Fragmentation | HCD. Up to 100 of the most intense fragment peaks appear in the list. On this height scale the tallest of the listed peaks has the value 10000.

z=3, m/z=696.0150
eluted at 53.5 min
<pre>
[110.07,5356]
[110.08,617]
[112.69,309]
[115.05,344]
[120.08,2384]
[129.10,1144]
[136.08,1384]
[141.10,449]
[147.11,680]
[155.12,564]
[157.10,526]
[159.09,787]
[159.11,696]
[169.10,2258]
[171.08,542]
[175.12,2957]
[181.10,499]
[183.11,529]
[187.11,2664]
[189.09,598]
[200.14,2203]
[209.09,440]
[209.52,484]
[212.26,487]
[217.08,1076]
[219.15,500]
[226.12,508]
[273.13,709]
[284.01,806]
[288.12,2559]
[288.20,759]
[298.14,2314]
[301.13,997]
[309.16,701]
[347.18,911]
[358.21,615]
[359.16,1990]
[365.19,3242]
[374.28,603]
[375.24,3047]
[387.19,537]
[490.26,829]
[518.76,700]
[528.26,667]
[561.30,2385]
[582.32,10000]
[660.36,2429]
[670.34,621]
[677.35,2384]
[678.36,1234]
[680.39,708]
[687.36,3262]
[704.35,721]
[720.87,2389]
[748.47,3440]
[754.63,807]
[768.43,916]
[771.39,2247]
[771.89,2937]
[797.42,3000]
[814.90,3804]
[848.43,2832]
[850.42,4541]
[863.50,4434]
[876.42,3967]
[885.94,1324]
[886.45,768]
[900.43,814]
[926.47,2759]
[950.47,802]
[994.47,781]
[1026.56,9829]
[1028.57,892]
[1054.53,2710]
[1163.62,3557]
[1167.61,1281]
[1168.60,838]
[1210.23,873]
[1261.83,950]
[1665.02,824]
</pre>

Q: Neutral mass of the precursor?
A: Subtract 1.00728 from the m/z and multiply the result by 3: 2085.023 Da.

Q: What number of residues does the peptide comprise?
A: 19 amino acid residues.

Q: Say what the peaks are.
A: 110.07 Imm-H | 159.09 Imm-W | 159.11 a2 | 169.10 b2-H2O | 175.12 y1 | 187.11 b2 | 288.12 int(SEA) | 298.14 b3-H2O | 358.21 y3-NH3 | 359.16 int(SEAA) | 375.24 y3 | 387.19 b4 | 490.26 y4 | 518.76 y9-H2O++ | 561.30 y5 | 660.36 y6 | 677.35 y11++ | 720.87 y12++ | 771.39 y13++ | 771.89 y13++ 13C | 797.42 y7 | 814.90 y14++ | 850.42 y15++ | 885.94 y16++ | 926.47 y8 | 950.47 y17++ | 1054.53 y9 | 1167.61 y10

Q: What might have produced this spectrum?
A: VSEAASTSWLQEHVADLSR, probability 0.99

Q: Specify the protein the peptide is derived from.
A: Zinc transporter 6 (SLC30A6, Q6NXT4), residues 163 to 181.

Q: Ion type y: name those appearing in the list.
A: y1, y3, y4, y5, y6, y7, y8, y9, y10, y11, y12, y13, y14, y15, y16 and y17.

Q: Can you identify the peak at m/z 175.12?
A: For m/z 175.12, the assignment is y1: the last residue (R), charge 1+.

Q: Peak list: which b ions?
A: b2 and b4.